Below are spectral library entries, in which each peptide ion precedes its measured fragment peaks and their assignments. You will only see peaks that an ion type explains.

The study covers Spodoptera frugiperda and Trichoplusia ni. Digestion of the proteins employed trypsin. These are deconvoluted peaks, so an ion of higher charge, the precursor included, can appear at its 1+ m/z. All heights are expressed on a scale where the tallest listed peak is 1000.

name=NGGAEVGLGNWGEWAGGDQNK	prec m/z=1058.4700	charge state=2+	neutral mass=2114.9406
129.102, 760 <y1-H2O> / 130.086, 228 <y1-NH3> / 147.113, 417 <y1> / 159.092, 237 <imm W> / 172.072, 375 <b2> / 228.134, 208 <GLG internal> / 229.093, 720 <b3> / 261.156, 264 <y2> / 283.103, 177 <b4-NH3> / 300.127, 279 <b4>
372.186, 189 <y3-NH3> / 412.145, 342 <b5-NH3> / 429.173, 326 <b5> / 561.260, 205 <y5> / 618.284, 1000 <y6> / 689.321, 786 <y7> / 875.399, 478 <y8> / 1061.470, 650 <y10> / 1247.551, 293 <y11> / 1418.629, 308 <y13>
1588.718, 242 <y15>
END
Confidence in the match: probable

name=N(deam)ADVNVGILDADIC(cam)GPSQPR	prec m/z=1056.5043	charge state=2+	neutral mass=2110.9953
159.077, 66 <a2> / 175.119, 154 <y1> / 186.124, 64 <VN-CO internal> / 187.071, 113 <b2> / 187.108, 105 <DV-CO internal> / 214.118, 193 <VN internal> / 215.103, 86 <DV internal> / 255.146, 41 <y2-NH3> / 271.140, 90 <NVG internal> / 272.172, 490 <y2>
302.098, 544 <b3> / 329.146, 103 <DVN internal> / 373.169, 165 <a4> / 383.153, 41 <b4-H2O> / 384.223, 39 <NVGI internal> / 400.230, 54 <y3> / 401.167, 188 <b4> / 428.215, 53 <DVNV internal> / 498.183, 253 <b5-NH3> / 515.209, 105 <b5>
584.316, 78 <y5> / 597.250, 111 <b6-NH3> / 614.276, 122 <b6> / 641.337, 221 <y6> / 654.273, 128 <b7-NH3> / 671.296, 64 <b7> / 801.365, 292 <y7> / 914.451, 459 <y8> / 1029.478, 192 <y9> / 1100.513, 402 <y10>
1215.540, 478 <y11> / 1328.625, 759 <y12> / 1441.708, 141 <y13> / 1498.731, 1000 <y14> / 1597.791, 161 <y15> / 1711.848, 120 <y16>
END
Confidence in the match: probable

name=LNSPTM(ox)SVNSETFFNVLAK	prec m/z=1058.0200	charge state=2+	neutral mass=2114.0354
120.081, 1000 <imm F> / 129.102, 546 <y1-H2O> / 130.086, 316 <y1-NH3> / 147.113, 508 <y1> / 157.097, 145 <SP-CO internal> / 171.113, 256 <PT-CO internal> / 185.092, 194 <SP internal> / 199.108, 169 <PT internal> / 200.140, 521 <a2> / 201.123, 131 <y2-NH3>
211.108, 130 <b2-NH3> / 213.087, 141 <ET-H2O internal> / 214.119, 125 <VN internal> / 217.082, 127 <SE internal> / 218.150, 670 <y2> / 228.135, 680 <b2> / 231.098, 158 <ET internal> / 262.118, 219 <FN internal> / 268.129, 134 <SPT-H2O internal> / 286.140, 137 <SPT internal>
297.157, 161 <b3-H2O> / 315.167, 243 <b3> / 328.134, 244 <PTM(ox)-H2O internal> / 331.234, 670 <y3> / 346.143, 266 <PTM(ox) internal> / 430.302, 254 <y4> / 433.176, 255 <SPTM(ox) internal> / 544.345, 387 <y5> / 691.414, 362 <y6> / 838.480, 195 <y7>
939.530, 215 <y8> / 1068.573, 205 <y9> / 1155.606, 370 <y10> / 1269.648, 827 <y11> / 1368.713, 247 <y12> / 1455.756, 310 <y13>
END
Confidence in the match: probable